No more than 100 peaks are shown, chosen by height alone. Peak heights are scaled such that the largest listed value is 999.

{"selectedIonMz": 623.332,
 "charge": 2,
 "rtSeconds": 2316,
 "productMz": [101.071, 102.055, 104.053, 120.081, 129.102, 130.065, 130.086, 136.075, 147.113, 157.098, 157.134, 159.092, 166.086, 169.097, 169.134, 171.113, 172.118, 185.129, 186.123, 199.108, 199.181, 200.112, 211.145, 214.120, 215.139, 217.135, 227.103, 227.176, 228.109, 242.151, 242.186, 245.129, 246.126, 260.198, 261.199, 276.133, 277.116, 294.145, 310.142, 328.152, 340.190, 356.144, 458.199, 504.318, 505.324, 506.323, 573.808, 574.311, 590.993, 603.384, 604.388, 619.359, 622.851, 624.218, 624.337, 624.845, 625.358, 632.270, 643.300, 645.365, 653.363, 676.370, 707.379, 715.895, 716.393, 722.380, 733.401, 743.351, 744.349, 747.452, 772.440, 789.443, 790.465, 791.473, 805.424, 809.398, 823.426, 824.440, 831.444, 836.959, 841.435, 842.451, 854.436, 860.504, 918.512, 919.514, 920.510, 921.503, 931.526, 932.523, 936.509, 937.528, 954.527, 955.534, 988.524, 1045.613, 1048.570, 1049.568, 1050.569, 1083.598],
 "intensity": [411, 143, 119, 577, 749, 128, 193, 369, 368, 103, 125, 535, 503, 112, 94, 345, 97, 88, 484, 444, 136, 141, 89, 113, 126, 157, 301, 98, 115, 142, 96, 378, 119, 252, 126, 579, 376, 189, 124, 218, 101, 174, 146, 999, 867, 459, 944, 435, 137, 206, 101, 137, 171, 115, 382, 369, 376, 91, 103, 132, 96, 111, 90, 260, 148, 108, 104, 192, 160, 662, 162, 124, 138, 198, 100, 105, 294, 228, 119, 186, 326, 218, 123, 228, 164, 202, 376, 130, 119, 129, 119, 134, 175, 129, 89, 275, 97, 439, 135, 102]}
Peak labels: 147.11: y1+ +K | 260.20: y2+ +I | 504.32: y4+ +PF | 603.38: y5+ +V | 918.51: y7+ +EW | 199.11: b2+ +TP | 328.15: b3+ +E | 129.10: y1-H2O+ | 130.09: y1-NH3+ | 242.19: y2-H2O+ | 772.44: y6-NH3+ | 310.14: b3-H2O+ | 171.11: a2+ | 356.14: int PEE | 102.06: imm E | 120.08: imm F | 159.09: imm W | 172.12: a2+ isotope | 200.11: b2+ isotope | 604.39: y5+ isotope
Suggested sequence: TPEEWVPFIK
How sure: confident, 99%
Also possible: nothing close
Modifications: none
Chemical formula: C61H88N12O16
Calculated mass: 1244.6441 Da
Share of listed intensity explained: 26%
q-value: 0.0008
Taxon: Cellulophaga lytica
Peptide ends: one end was not made by the enzyme

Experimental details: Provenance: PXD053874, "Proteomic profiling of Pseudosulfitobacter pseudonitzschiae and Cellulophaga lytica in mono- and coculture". Species listed for the study: Cellulophaga lytica and Pseudosulfitobacter pseudonitzschiae. The study examines how coculture on agar affects the proteomes of the marine bacteria Pseudosulfitobacter pseudonitzschiae SW and Cellulophaga lytica PlyA2, which interact through microbial hitchhiking. Monocultures of each strain and cocultures were grown on rich marine agar, with four biological replicate plates per condition, and analysed by label-free shotgun proteomics. The digesting enzyme was trypsin. Which instrument and fragmentation? Orbitrap Exploris 480 and HCD.